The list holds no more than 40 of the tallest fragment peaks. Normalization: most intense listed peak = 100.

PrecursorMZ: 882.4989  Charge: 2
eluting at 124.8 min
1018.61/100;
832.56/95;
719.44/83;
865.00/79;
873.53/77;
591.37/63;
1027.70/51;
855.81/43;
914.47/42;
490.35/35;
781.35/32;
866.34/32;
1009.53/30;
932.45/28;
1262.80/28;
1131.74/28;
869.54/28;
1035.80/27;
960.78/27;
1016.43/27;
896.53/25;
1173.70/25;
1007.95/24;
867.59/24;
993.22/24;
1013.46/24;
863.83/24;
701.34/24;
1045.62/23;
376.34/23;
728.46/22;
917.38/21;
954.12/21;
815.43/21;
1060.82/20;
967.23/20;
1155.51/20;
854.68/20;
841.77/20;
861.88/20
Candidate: LTSTVMLWLQTNK(tmt)
Estimated probability: 99%
Competing matches: none
Chemical formula: C77[13C]4H135N18[15N]O22S
Calculated mass: 1762.9854 Da
Bond coverage: 8 of 12
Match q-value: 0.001
Protein match: F-actin-capping protein subunit beta (CAPZB, P47756)
Protein positions: 169-181
Species: Homo sapiens
Stretches of unproven order: L1-V5
Labelled peaks: 376.34: y1, 490.35: y2, 591.37: y3, 701.34: y4-H2O, 719.44: y4, 728.46: b7-H2O, 815.43: y5-NH3, 832.56: y5, 873.53: precursor-H2O++, 914.47: b8-H2O, 932.45: b8, 1018.61: y6, 1045.62: b9, 1131.74: y7, 1173.70: b10, 1262.80: y8

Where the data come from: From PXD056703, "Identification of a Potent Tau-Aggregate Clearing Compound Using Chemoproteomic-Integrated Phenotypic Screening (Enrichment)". The sample originates from Homo sapiens. Chemoproteomic target identification for a tau-aggregate clearing compound: SH-SY5Y cells were treated with photoaffinity/alkyne probe compounds with or without excess competitor compound, and probe-labelled proteins were enriched and quantified by TMT multiplexing. The study aims to find the protein targets (e.g. ER thioredoxin-domain proteins) that mediate tau aggregate clearance. Experimental condition: strain: SH-SY5Y; material: cell lysate; extract: streptavidin enrichment of probe-labelled proteins. Digestion: trypsin. Tandem mass spectra were obtained on Orbitrap Fusion Lumos by means of CID fragmentation. Fragment tolerance: 0.5 m/z.